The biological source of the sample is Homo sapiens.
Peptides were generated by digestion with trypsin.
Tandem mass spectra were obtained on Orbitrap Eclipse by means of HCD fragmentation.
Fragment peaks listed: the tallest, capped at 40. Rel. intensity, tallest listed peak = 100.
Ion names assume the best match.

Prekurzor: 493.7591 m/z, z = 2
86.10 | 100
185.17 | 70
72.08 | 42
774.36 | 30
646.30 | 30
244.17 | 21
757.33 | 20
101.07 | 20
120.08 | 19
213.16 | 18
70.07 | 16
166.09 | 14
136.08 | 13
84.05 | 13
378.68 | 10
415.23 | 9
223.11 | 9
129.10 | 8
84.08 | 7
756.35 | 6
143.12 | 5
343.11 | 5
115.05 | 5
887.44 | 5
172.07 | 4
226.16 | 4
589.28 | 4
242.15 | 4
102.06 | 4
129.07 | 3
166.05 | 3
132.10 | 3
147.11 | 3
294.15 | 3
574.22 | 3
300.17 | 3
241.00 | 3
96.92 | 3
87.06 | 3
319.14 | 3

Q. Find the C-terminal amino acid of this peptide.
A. Lysine, K.

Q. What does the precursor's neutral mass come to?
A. Using (m/z − 1.00728) × 2, the mass is 985.504 Da.

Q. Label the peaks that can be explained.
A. 147.11 [y1], 244.17 [y2], 415.23 [y4], 589.28 [y5], 646.30 [y6], 774.36 [y7], 887.44 [y8], 213.16 [b2], 129.10 [y1-H2O], 226.16 [y2-H2O], 757.33 [y7-NH3], 185.17 [a2], 172.07 [internal GN], 242.15 [internal IQ], 70.07 [imm. P], 72.08 [imm. V], 84.05 [imm. Q-NH3], 84.08 [imm. K-NH3], 86.10 [imm. L/I], 87.06 [imm. N], 101.07 [imm. Q]

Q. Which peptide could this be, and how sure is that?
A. VIQGC(+71.04)GNPK (fairly confident, 90%)

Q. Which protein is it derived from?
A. Glypican-1 (GPC1, P35052), residues 339 to 347.

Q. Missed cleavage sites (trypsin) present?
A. None present.

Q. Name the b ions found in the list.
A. b2.